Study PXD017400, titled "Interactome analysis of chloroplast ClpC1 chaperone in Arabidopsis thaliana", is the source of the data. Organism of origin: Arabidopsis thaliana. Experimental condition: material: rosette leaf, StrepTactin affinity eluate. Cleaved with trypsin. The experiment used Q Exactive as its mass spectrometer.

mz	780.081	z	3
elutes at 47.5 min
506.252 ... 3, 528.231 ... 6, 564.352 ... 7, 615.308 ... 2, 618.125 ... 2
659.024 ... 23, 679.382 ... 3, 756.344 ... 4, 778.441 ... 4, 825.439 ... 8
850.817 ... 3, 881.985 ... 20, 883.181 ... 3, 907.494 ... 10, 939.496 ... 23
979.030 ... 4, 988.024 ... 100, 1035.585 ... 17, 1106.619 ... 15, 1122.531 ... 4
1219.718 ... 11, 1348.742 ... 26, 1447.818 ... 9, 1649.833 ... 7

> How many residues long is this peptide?
It has 20 residues.

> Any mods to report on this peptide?
Nope.

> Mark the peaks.
- 528.23: PDLSD internal
- 564.35: y4
- 679.38: y5
- 778.44: y6
- 825.44: y14^2
- 881.99: y15^2
- 907.49: y7
- 939.50: y16^2
- 979.03: y17-H2O^2
- 988.02: y17^2
- 1035.59: y8
- 1106.62: y9
- 1219.72: y10
- 1348.74: y11
- 1447.82: y12

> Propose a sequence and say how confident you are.
SYLPDLSDVELAKEVDYLLR
Confidence in the match: almost certain, 99%
Lower-ranked matches: nothing close

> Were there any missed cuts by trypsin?
1, on the C-terminal side of K13.

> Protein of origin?
Ribulose bisphosphate carboxylase small subunit 2B, chloroplastic (RBCS-2B, P10797), residues 71 to 90 (other genes whose proteins hold it: 3).

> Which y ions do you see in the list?
y4, y5, y6, y7, y8, y9, y10, y11, y12, y14, y15, y16 and y17.

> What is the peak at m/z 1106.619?
The ion y9 gives the peak at m/z 1106.619; it corresponds to the last 9 residues (AKEVDYLLR), charge 1+.